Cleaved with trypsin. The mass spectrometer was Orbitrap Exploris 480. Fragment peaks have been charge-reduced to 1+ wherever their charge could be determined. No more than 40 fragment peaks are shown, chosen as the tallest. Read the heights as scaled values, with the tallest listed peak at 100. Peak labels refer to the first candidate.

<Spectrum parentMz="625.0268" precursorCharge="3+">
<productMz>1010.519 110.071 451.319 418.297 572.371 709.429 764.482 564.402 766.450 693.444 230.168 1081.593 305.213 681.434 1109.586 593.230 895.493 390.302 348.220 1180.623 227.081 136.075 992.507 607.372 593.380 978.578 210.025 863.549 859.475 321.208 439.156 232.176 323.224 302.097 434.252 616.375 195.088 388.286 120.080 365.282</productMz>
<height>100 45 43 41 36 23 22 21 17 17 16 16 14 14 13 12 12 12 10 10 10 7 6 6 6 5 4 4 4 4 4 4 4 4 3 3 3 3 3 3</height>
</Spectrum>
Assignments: 110.071 (imm. H) | 195.088 (internal GH) | 302.097 (internal GED) | 305.213 (whole tag) | 390.302 (a1) | 418.297 (b1) | 439.156 (internal HGED) | 451.319 (y1) | 564.402 (y2) | 572.371 (b3) | 593.230 (internal PGHGED) | 681.434 (a4) | 693.444 (y3) | 709.429 (b4) | 764.482 (y4) | 766.450 (b5) | 863.549 (y5) | 895.493 (b6) | 978.578 (y6) | 992.507 (b7-H2O) | 1010.519 (b7) | 1081.593 (a8) | 1109.586 (b8) | 1180.623 (b9)
Putative peptide: (tmtpro)-IPGHGEDVAELK(tmtpro) [0.99]
Mods: a TMTpro tag on the N-terminus and a TMTpro tag on K12
Chemical formula: C71[13C]14H139N17[15N]4O25
Calculated monoisotopic mass: 1872.0602 Da
Cleavages seen: 10 of 11
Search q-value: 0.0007
Residues the ladder does not order: P2-G3